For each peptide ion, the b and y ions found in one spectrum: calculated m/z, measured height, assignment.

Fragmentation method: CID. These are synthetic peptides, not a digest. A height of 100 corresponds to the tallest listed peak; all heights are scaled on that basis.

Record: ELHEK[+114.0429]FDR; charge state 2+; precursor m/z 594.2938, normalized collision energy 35
175.119	5	y1
290.146	3	y2
380.193	8	b3
437.214	10	y3
473.230	100	y6²⁺
509.235	5	b4
529.773	21	y7²⁺
679.352	17	y4
751.373	2	b5
808.395	24	y5
898.442	1	b6
945.454	5	y6
1013.469	5	b7

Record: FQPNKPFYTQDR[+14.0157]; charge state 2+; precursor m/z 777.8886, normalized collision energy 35
276.134	4	b2
533.268	2	y4
534.777	5	y8²⁺
591.799	2	y9²⁺
640.325	100	y10²⁺
696.331	2	y5
843.400	2	y6
940.452	60	y7
1068.547	4	y8
1182.590	1	y9
1279.643	27	y10
1366.643	5	b11

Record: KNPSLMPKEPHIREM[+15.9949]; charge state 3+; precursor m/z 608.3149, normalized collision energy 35
226.102	6	y3²⁺
243.145	4	b2
295.096	1	y2
351.174	4	y5²⁺
399.700	17	y6²⁺
427.230	1	b4
451.197	3	y3
464.221	1	y7²⁺
513.276	5	b9²⁺
528.269	5	y8²⁺
540.314	2	b5
561.802	2	b10²⁺
564.281	7	y4
576.795	29	y9²⁺
630.332	2	b11²⁺
642.315	7	y10²⁺
671.354	4	b6
686.874	1	b12²⁺
698.857	3	y11²⁺
701.340	3	y5
742.373	6	y12²⁺
764.924	4	b13²⁺
768.407	2	b7
790.900	100	y13²⁺
798.393	14	y6
829.446	7	b14²⁺
847.921	45	y14²⁺
896.502	2	b8
927.435	2	y7
1025.545	4	b9
1152.583	4	y9

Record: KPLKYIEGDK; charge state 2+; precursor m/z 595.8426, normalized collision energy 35
226.155	11	b2
319.161	24	y3
339.239	7	b3
426.727	4	y7²⁺
448.204	7	y4
467.334	9	b4
483.269	4	y8²⁺
522.790	22	b9²⁺
531.795	100	y9²⁺
561.288	9	y5
630.397	4	b5
724.351	33	y6
743.481	9	b6
852.446	33	y7
872.524	22	b7
929.545	4	b8
965.530	31	y8
1044.572	35	b9
1062.583	70	y9

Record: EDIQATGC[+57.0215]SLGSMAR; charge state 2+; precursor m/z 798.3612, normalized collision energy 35
245.077	2	b2
246.156	6	y2
358.161	6	b3
377.197	16	y3
441.202	2	y8²⁺
464.229	22	y4
469.713	2	y9²⁺
486.219	9	b4
520.237	2	y10²⁺
521.250	60	y5
555.755	2	y11²⁺
557.257	28	b5
619.784	16	y12²⁺
634.334	17	y6
658.304	20	b6
676.326	22	y13²⁺
715.326	7	b7
721.366	32	y7
733.840	3	y14²⁺
875.356	9	b8
881.397	24	y8
938.418	100	y9
962.388	5	b9
1039.466	93	y10
1075.472	18	b10
1110.503	66	y11
1132.494	11	b11
1219.526	3	b12
1238.562	13	y12
1350.566	4	b13
1351.646	3	y13
1421.604	7	b14

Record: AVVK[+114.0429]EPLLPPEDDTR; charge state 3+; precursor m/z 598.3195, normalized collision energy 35
270.181	2	b3
276.167	9	y2
366.662	2	y6²⁺
391.194	2	y3
415.188	100	y7²⁺
471.730	6	y8²⁺
482.795	12	b8²⁺
506.221	2	y4
512.319	3	b4
531.321	9	b9²⁺
576.798	10	y10²⁺
579.848	15	b10²⁺
641.362	10	b5
732.316	10	y6
738.414	1	b6
759.396	3	b13²⁺
762.389	21	y12²⁺
811.923	27	y13²⁺
829.369	22	y7
851.499	3	b7
964.583	37	b8

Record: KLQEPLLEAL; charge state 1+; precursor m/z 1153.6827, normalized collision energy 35
370.245	2	b3
445.266	1	y4
499.287	11	b4
596.340	2	b5
655.403	39	y6
709.424	14	b6
784.445	7	y7
822.508	53	b7
912.504	4	y8
951.551	93	b8
1022.588	100	b9
1025.588	5	y9

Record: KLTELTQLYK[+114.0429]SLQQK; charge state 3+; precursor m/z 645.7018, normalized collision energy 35
242.186	4	b2
258.661	8	y4²⁺
275.171	9	y2
343.234	6	b3
403.230	12	y3
407.737	3	b7²⁺
423.246	23	y6²⁺
464.279	6	b8²⁺
472.277	6	b4
504.777	49	y7²⁺
516.314	21	y4
545.811	2	b9²⁺
561.319	15	y8²⁺
585.361	18	b5
603.346	100	y5
625.349	5	y9²⁺
666.880	23	b10²⁺
675.872	7	y10²⁺
686.408	14	b6
710.396	5	b11²⁺
732.414	13	y11²⁺
766.938	13	b12²⁺
796.936	10	y12²⁺
814.467	40	b7
830.967	12	b13²⁺
845.484	57	y6
847.460	70	y13²⁺
894.996	12	b14²⁺
904.002	36	y14²⁺
927.551	51	b8
1008.547	36	y7
1090.614	27	b9
1121.631	8	y8
1249.690	1	y9
1332.752	1	b10

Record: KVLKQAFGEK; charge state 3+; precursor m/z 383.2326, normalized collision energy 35
147.113	10	y1
333.177	14	y3
340.174	10	y6²⁺
341.255	10	b3
404.222	10	y7²⁺
460.764	48	y8²⁺
469.350	19	b4
480.245	19	y4
501.293	19	b9²⁺
510.298	100	y9²⁺
551.282	19	y5
679.341	5	y6